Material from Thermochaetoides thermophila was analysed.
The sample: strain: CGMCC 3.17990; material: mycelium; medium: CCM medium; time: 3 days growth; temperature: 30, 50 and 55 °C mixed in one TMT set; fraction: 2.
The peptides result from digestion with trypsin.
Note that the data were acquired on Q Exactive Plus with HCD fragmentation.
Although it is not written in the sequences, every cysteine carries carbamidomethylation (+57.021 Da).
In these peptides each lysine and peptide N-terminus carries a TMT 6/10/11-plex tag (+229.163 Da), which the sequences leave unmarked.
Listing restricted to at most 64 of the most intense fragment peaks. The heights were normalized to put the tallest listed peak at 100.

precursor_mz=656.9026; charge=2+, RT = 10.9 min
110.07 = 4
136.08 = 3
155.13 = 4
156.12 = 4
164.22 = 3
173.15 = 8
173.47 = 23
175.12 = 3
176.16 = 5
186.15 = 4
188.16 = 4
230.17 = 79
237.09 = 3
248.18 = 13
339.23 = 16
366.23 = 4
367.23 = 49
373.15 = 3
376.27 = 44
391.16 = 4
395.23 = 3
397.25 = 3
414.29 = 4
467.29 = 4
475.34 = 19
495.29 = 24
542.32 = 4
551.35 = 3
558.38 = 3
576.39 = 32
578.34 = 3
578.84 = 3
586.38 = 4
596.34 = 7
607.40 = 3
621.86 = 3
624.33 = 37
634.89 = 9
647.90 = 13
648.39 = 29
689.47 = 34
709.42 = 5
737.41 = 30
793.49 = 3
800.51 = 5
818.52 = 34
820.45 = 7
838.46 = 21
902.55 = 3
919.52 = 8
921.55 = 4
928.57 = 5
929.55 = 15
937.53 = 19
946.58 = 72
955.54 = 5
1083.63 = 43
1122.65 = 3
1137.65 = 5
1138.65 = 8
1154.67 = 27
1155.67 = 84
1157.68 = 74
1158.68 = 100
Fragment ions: 376.27 y1, 475.34 y2, 576.39 y3, 689.47 y4, 818.52 y5, 946.58 y6, 367.23 b1, 495.29 b2, 624.33 b3, 737.41 b4, 838.46 b5, 937.53 b6, 558.38 y3-H2O, 800.51 y5-H2O, 928.57 y6-H2O, 929.55 y6-NH3, 820.45 b5-H2O, 919.52 b6-H2O, 339.23 a1, 467.29 a2, 596.34 a3, 709.42 a4, 647.90 precursor-H2O 2+, 648.39 precursor-NH3 2+, 110.07 Imm-H, 230.17 cleaved tag
Hits:
- HQELTVK, probability 0.99
Precursor error: -0.7 ppm; Matched intensity: 56%; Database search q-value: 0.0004; Protein match: RNA helicase (CTHT_0052410, G0SDN5); Taxon: Chaetomium thermophilum; Observed mass: 1311.791 Da; Order not fixed by the main ion series: none